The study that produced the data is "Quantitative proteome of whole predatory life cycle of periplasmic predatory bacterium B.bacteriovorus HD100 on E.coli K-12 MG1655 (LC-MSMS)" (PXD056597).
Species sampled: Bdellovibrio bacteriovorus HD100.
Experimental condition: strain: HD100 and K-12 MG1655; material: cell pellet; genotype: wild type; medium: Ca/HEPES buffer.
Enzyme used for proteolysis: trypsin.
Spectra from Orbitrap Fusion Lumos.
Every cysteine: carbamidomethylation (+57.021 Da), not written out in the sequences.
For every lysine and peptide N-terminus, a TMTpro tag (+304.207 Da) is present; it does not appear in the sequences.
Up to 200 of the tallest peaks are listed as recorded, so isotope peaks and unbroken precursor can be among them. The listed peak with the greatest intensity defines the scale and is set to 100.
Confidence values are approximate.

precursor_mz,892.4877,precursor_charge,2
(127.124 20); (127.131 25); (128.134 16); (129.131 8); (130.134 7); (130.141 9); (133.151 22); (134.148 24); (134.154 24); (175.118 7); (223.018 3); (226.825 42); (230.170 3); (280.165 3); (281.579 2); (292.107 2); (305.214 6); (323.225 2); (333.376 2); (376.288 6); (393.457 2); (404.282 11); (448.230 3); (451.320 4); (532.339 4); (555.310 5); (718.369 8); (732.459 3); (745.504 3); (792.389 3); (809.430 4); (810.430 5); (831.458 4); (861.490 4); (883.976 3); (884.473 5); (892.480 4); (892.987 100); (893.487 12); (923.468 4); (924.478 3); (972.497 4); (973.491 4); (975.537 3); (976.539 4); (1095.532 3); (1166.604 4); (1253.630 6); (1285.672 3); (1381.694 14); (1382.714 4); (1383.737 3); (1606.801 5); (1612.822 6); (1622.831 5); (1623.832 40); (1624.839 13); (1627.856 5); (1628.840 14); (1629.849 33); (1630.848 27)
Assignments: y1 +R 175.118 | y6 809.430 | y7 +N 923.468 | b1 +V 404.282 | b2 +Q 532.339 | b4 +SL 732.459 | b5 +E 861.490 | b6 +N 975.537 | y6-NH3 792.389 | a1 376.288 | p-NH3++ 883.976 | p++ 892.480 | tag ion 305.214 | reporter 127.124 | reporter 127.131 | reporter 128.134 | reporter 129.131 | reporter 130.134 | reporter 130.141 | reporter 133.151 | reporter 134.148 | reporter 134.154 | p-NH3++ iso1 884.473 | y7 iso1 924.478
Shortlist:
1. VQSLENPNLFYR (confident, 99%)
PTMs: only the fixed ones; Chemical formula: C75[13C]7H127N19[15N]2O23; Calculated mass: 1782.9589 Da; Precursor mass error: +1.1 ppm; Bond coverage: 6 of 11; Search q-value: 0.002; Protein match: Uncharacterized protein (Bd2429, Q6MKG4); Position in protein: 111-122; Precursor neutral mass: 1782.961 Da; Stretches of unproven order: S3-L4, P7-Y11